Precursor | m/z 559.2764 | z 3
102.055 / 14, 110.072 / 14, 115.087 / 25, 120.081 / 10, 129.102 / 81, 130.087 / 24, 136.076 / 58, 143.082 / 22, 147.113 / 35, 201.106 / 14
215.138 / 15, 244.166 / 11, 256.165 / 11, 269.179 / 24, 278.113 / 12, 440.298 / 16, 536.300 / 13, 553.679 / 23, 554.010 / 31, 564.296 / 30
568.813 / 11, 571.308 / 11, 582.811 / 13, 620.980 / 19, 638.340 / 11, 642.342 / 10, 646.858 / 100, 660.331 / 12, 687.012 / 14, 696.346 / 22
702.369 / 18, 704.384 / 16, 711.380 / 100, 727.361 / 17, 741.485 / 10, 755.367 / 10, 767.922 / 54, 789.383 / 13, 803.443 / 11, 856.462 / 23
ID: RMYIYSGNSLQDTK
Certainty: 60%
Fragment assignments: 129.102 is y1-18, 130.087 is y1-17, 136.076 is Y immonium, 147.113 is y1, 536.300 is a4, 564.296 is b4, 727.361 is b5

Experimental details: The sample comes from Mus musculus. Experimental condition: strain: C57BL/10J; extract: SDS lysate, MED FASP LysC and trypsin digest. Protease: trypsin. Fragment spectra were generated by HCD and measured on Q Exactive HF.